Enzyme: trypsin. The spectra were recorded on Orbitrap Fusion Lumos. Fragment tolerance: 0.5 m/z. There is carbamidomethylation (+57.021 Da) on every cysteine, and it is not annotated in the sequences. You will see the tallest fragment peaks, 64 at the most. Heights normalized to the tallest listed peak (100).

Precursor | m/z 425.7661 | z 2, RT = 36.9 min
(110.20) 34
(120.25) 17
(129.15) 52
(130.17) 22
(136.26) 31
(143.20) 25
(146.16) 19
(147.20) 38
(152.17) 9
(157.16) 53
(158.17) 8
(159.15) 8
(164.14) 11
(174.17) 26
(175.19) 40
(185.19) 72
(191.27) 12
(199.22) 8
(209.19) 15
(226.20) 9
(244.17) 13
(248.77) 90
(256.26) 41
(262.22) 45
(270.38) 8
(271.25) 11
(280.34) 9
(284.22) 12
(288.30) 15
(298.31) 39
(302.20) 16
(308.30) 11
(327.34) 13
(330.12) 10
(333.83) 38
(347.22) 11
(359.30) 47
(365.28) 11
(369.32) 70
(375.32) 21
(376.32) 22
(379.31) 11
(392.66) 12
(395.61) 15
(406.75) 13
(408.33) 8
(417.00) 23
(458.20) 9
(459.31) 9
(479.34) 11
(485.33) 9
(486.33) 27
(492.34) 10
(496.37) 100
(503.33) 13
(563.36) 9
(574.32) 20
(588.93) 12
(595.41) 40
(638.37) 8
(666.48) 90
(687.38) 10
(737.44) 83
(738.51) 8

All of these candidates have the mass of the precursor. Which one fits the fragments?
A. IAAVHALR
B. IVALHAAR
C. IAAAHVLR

A: IAAVHALR. Ion matches (b and y): 15 for A, 5 for B and 13 for C.

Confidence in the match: high, 99%
Labelled peaks:
  175.19 y1+ +R
  288.30 y2+ +L
  359.30 y3+ +A
  496.37 y4+ +H
  248.77 y4++
  595.41 y5+ +V
  298.31 y5++
  666.48 y6+ +A
  333.83 y6++
  737.44 y7+ +A
  369.32 y7++
  185.19 b2+ +IA
  256.26 b3+ +A
  492.34 b5+ +VH
  563.36 b6+ +A
  270.38 y2-H2O+
  271.25 y2-NH3+
  479.34 y4-NH3+
  157.16 a2+
  417.00 parent-H2O++
  110.20 imm H
  738.51 y7+ isotope